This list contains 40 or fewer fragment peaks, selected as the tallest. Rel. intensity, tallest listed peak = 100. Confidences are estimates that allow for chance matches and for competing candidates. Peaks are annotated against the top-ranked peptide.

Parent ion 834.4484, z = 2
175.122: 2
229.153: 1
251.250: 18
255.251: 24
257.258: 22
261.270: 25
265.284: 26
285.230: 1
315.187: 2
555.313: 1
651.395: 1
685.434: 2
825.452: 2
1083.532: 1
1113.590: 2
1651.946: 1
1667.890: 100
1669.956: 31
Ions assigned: 175.122 y1+, 685.434 y7+, 1113.590 y11+, 555.313 b2+, 825.452 precursor-H2O++, 1667.890 precursor+
Proposed sequence: [+304.2071]-SYPSEDVAVAVAR (90%)
Chemical formula: C67[13C]7H119N17[15N]2O24
Monoisotopic mass: 1666.8851 Da
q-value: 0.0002
Observed mass: 1666.882 Da
Order not shown by the fragments: S1-Y2, P3-D6, V7-A12

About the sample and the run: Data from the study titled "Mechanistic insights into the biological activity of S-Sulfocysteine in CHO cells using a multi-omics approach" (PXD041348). The sample was taken from Cricetulus griseus. Conditions of this sample: run type: fraction series; strain: CHO-K1 GS; material: cells; extract: tryptic peptides, high pH reversed-phase fraction; fraction: fraction 2. The peptides come from proteins digested with trypsin. Acquisition instrument: timsTOF Pro.